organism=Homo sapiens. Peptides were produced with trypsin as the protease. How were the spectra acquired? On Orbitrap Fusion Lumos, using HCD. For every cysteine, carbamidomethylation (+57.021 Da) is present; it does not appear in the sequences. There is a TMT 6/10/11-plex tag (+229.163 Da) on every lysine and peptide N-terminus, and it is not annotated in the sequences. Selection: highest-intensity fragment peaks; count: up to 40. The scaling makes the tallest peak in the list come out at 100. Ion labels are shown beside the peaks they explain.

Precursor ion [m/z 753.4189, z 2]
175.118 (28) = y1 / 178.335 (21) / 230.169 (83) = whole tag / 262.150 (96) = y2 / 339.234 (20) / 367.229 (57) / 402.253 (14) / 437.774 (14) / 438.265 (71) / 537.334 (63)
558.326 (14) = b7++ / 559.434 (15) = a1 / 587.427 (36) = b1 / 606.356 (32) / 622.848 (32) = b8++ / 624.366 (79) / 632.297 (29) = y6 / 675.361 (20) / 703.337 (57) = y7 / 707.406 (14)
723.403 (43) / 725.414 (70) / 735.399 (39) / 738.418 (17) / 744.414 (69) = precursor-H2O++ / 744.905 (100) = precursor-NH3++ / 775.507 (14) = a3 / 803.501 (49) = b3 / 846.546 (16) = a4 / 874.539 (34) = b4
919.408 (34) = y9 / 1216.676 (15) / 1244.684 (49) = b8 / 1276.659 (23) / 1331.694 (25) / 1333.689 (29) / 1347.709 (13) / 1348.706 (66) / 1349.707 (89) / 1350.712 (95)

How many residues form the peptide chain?
Number of residues: 10.

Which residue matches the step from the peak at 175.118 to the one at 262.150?
The gap equals 87.032 and corresponds to serine (S), which has a residue mass of 87.032.

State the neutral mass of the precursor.
Computed: 1504.823 Da. Method: (m/z − 1.00728) × 2.

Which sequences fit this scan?
KSEAPSGESR
Confidence in the match: 0.99

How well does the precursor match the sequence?
-1.2 ppm, based on a calculated m/z of 753.4198.